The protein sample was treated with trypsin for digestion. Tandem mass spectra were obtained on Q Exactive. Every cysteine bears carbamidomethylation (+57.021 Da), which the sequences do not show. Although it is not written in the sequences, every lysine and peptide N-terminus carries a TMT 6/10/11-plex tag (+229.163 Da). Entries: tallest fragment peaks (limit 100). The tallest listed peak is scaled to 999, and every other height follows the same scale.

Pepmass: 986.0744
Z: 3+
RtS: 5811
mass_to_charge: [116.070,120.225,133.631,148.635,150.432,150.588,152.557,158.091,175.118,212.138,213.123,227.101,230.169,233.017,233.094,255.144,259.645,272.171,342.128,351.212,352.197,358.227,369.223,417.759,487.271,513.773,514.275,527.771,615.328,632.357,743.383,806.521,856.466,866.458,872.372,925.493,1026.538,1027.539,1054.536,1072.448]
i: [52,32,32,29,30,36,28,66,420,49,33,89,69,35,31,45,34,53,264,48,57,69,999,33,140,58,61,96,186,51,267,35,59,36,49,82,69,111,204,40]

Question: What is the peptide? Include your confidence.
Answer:
  AGEQQLS[Phospho]EPEDMEMEAGDTDDPPR, 0.99

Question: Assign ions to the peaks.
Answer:
y1-NH3 158.09
y1 175.12
internal EP 227.10
cleaved tag 230.17
y2-NH3 255.14
y2 272.17
internal PED 342.13
y3-H2O 351.21
y3-NH3 352.20
b2 358.23
y3 369.22
b3 487.27
b4 615.33
b5 743.38
b6 856.47
y8 872.37
b7-H3PO4 925.49
b8-H3PO4 1054.54
y10 1072.45

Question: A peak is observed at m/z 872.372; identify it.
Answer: The signal at m/z 872.372 is annotated y8: the last 8 residues (GDTDDPPR), charge 1+.

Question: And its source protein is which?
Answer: Ubiquitin carboxyl-terminal hydrolase 7 (USP7, Q93009), residues 12 to 35.

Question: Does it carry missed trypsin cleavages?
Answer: Missed sites: 0.